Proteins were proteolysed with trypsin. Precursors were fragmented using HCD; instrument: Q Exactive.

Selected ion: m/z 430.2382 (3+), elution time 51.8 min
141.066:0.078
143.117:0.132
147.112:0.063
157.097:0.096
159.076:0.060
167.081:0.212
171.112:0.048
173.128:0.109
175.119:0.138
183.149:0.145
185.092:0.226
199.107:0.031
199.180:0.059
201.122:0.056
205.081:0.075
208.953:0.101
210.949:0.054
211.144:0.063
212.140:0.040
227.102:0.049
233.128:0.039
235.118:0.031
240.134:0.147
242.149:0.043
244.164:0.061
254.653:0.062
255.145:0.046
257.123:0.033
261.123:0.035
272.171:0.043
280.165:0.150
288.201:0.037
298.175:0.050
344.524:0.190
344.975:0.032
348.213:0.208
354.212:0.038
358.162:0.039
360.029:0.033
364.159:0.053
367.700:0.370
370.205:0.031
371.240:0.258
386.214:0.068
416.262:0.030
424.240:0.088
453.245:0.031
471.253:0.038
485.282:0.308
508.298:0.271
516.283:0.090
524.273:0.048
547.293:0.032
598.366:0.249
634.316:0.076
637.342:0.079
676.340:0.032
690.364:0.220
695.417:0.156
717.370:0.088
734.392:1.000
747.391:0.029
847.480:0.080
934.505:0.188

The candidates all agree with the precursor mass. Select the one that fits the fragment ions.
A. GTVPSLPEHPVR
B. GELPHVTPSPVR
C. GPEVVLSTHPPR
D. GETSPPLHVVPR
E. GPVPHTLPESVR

A, that is, GTVPSLPEHPVR. Matching the b and y ions to the spectrum gives 12 for A, 4 for B, 2 for C, 3 for D and 1 for E.

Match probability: 98%
Fragment annotation: [(175.119, "y1+"), (371.240, "y3+"), (508.298, "y4+"), (254.653, "y4++"), (637.342, "y5+"), (734.392, "y6+"), (367.700, "y6++"), (847.480, "y7+"), (424.240, "y7++"), (934.505, "y8+"), (516.283, "y9++"), (344.524, "y9+++"), (159.076, "b2+"), (354.212, "y3-NH3+"), (717.370, "y6-NH3+"), (141.066, "b2-H2O+"), (240.134, "b3-H2O+"), (157.097, "internal-PS-CO"), (167.081, "internal-PS-H2O"), (173.128, "internal-TV-CO"), (183.149, "internal-LP-CO"), (185.092, "internal-PS"), (199.107, "internal-PE-CO"), (201.122, "internal-TV"), (211.144, "internal-LP"), (227.102, "internal-PE"), (235.118, "internal-HP"), (280.165, "internal-TVP-H2O"), (298.175, "internal-TVP"), (364.159, "internal-PEH"), (524.273, "internal-PSLPE")]